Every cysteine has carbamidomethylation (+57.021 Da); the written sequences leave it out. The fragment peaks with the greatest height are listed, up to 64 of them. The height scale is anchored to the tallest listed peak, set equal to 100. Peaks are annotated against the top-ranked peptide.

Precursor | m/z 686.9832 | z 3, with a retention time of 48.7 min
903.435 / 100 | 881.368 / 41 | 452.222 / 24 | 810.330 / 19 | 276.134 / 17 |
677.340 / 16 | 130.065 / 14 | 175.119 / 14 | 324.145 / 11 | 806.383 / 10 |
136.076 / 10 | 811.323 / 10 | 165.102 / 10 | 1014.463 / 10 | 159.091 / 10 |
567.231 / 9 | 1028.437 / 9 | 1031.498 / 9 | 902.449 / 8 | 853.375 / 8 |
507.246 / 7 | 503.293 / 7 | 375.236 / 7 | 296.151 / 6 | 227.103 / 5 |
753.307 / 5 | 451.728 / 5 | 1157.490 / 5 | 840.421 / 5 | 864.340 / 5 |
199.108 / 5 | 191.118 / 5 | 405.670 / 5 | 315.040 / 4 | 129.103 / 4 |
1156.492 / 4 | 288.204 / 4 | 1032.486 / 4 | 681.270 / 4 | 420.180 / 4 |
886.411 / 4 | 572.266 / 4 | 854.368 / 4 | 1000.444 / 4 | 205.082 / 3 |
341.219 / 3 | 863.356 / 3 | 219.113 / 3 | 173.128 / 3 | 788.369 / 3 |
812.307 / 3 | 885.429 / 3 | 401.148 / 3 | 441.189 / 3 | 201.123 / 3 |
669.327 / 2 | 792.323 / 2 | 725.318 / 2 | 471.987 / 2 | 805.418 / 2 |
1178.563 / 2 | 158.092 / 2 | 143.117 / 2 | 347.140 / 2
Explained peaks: -
Peptide: none found
Precursor neutral mass: 2057.928 Da

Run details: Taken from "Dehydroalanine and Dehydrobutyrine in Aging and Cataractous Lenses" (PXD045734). Species sampled: Homo sapiens. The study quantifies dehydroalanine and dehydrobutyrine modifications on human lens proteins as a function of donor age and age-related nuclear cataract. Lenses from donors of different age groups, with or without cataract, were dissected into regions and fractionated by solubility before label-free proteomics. Recorded for this sample: material: lens fiber cells; extract: urea-insoluble fraction; lens region: inner nucleus. The enzyme used for digestion was trypsin. Fragment spectra were generated by HCD and measured on Q Exactive.